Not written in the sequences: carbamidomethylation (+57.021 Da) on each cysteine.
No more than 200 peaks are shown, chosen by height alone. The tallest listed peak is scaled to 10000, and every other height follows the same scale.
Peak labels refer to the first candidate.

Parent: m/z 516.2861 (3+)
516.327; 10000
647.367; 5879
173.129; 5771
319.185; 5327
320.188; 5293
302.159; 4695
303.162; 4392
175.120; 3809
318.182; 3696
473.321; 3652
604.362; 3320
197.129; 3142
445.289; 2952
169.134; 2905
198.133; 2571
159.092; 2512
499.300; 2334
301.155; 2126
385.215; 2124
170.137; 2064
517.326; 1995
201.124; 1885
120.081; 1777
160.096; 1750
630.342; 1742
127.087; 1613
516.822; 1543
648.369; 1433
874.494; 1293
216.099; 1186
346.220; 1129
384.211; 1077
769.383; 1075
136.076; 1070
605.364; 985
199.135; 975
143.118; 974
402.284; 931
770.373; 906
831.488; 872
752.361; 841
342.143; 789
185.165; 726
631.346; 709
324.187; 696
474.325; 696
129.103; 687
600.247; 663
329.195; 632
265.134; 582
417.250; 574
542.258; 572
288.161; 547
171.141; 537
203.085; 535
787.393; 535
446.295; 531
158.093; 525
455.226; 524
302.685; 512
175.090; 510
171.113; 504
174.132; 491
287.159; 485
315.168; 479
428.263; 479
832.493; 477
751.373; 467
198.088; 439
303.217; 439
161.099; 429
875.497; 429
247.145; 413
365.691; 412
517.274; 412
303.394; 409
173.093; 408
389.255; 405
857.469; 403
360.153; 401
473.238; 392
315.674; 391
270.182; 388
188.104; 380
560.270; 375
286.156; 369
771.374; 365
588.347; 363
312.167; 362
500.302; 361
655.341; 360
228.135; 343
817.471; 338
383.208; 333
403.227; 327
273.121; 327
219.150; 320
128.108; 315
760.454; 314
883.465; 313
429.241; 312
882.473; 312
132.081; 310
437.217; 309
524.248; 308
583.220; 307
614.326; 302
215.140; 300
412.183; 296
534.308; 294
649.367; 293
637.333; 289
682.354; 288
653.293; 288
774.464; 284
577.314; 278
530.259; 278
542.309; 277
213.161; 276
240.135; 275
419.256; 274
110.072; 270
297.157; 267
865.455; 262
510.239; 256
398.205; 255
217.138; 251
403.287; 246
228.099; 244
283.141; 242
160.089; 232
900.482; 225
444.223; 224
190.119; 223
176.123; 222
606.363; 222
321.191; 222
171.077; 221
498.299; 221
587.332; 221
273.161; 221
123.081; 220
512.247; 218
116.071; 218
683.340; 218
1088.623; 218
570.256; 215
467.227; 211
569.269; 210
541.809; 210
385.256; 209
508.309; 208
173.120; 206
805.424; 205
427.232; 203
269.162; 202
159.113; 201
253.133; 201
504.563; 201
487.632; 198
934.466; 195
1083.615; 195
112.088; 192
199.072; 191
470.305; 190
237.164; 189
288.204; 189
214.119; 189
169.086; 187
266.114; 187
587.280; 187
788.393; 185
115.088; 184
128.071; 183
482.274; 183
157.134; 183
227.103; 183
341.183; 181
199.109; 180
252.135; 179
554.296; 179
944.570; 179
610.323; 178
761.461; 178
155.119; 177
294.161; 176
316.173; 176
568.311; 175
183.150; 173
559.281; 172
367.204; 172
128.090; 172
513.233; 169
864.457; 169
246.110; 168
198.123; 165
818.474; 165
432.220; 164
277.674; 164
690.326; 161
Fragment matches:
ion	m/z
y1+ +R	175.120
y2+ +K[Carbamyl]	346.220
y3+ +V	445.289
y5+ +MA	647.367
y5++	324.187
y6+ +I	760.454
y7+ +G	817.471
y8+ +G	874.494
b2+ +TV	201.124
b3+ +N	315.168
b5+ +TG	473.238
b6+ +S	560.270
b9+ +LGG	787.393
b10+ +I	900.482
y1-NH3+	158.093
y2-NH3+	329.195
y3-NH3+	428.263
y4-NH3+	499.300
y5-NH3+	630.342
y5-NH3++	315.674
y8-NH3+	857.469
y8-NH3++	429.241
b3-H2O+	297.157
b4-H2O+	398.205
b5-H2O+	455.226
b6-H2O+	542.258
b7-H2O+	655.341
b9-H2O+	769.383
b9-NH3+	770.373
b10-H2O+	882.473
a2+	173.129
internal TGS-H2O	228.099
internal LGG	228.135
internal TGS	246.110
internal NTG	273.121
internal NTGS	360.153
Imm-R-NH3	112.088
a2+ M+1	174.132
y1+ M+1	176.123
y5-NH3++ M+1	316.173
y3+ M+1	446.295
y4-NH3+ M+1	500.302
y5-NH3+ M+1	631.346
y5+ M+1	648.369
y5+ M+2	649.367
y6+ M+1	761.461
b9-NH3+ M+1	771.374
b9+ M+1	788.393
y7+ M+1	818.474
y8+ M+1	875.497
Match: TVNTGSLGGIMAVK[Carbamyl]R [very likely]
Molecular formula: C64H115N21O21S; Theoretical neutral mass: 1545.8297 Da; Residues the ladder does not order: T1-V2, T4-G5, M11-A12

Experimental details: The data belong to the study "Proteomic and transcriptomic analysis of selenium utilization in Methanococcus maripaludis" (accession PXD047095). The sample was taken from Methanococcus maripaludis. Experimental condition: strain: JJ (DSM 2067); genome: CP026606; material: cells; medium: McSe medium. Cleaved with trypsin. These are HCD spectra acquired on Q Exactive.